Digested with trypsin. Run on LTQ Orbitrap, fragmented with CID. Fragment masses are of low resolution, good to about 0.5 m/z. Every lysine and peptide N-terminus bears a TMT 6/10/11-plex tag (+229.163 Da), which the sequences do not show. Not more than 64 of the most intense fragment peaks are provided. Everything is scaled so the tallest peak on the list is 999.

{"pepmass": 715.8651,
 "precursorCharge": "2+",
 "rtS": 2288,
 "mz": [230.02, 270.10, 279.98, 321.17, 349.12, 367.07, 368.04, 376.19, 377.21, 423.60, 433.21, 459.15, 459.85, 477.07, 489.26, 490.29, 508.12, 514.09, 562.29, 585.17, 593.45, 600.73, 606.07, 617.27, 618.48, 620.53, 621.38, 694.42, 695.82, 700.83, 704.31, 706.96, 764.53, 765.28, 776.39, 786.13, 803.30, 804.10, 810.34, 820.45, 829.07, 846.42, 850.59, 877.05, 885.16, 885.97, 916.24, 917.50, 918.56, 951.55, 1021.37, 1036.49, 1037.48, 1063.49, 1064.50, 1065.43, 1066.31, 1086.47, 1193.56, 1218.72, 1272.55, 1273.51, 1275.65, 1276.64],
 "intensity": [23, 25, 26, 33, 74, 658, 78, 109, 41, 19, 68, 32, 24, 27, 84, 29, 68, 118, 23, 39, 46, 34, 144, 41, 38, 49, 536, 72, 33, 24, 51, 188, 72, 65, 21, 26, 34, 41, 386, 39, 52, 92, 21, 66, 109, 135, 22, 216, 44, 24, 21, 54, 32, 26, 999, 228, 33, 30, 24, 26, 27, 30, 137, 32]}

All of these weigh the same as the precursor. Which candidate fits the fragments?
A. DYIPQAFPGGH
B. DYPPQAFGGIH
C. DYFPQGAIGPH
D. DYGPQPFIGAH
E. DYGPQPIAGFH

Chosen: A (DYIPQAFPGGH).

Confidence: 0.99
Marked peaks:
- y3, 270.10
- y4-H2O, 349.12
- y4, 367.07
- y4 isotope, 368.04
- b2, 508.12
- y5, 514.09
- y6, 585.17
- a3, 593.45
- b3, 621.38
- prec-H2O^2+, 706.96
- y8, 810.34
- b5, 846.42
- b6, 917.50
- b6 isotope, 918.56
- a7, 1036.49
- b7, 1064.50
- b7 isotope, 1065.43
- y10, 1086.47
- b9, 1218.72
- b10, 1275.65
- b10 isotope, 1276.64